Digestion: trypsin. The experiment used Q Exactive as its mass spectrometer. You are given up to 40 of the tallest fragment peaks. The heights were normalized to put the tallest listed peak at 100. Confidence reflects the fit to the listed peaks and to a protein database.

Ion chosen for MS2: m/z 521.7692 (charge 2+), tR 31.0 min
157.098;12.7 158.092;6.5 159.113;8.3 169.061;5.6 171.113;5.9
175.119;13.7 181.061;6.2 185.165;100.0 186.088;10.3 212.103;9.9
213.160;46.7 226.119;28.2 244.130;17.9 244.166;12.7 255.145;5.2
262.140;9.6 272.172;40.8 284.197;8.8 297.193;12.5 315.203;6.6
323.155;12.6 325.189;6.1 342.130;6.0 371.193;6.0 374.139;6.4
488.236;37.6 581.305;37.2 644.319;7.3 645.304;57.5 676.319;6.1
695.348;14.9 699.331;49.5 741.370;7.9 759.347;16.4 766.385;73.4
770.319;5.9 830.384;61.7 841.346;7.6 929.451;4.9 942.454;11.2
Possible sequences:
- LVANPM[Oxidation]EPR, confident
Precursor error: -3.7 ppm
Matched intensity: 66%
Backbone bonds with an ion: 6 of 8
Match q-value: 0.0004
Neutral mass: 1041.524 Da
Order not shown by the fragments: P5-E7
Annotated peaks:
157.098;12.7[none] 158.092;6.5[y1-17] 159.113;8.3[none] 169.061;5.6[none] 171.113;5.9[internal VA]
175.119;13.7[y1] 181.061;6.2[none] 185.165;100.0[a2] 186.088;10.3[internal AN] 212.103;9.9[internal NP]
213.160;46.7[b2] 226.119;28.2[none] 244.130;17.9[none] 244.166;12.7[none] 255.145;5.2[y2-17]
262.140;9.6[none] 272.172;40.8[y2] 284.197;8.8[b3] 297.193;12.5[none] 315.203;6.6[none]
323.155;12.6[y5^2] 325.189;6.1[none] 342.130;6.0[none] 371.193;6.0[none] 374.139;6.4[internal PM[Oxidation]E]
488.236;37.6[none] 581.305;37.2[y5-64] 644.319;7.3[none] 645.304;57.5[y5] 676.319;6.1[none]
695.348;14.9[y6-64] 699.331;49.5[none] 741.370;7.9[none] 759.347;16.4[y6] 766.385;73.4[y7-64]
770.319;5.9[none] 830.384;61.7[y7] 841.346;7.6[none] 929.451;4.9[y8] 942.454;11.2[none]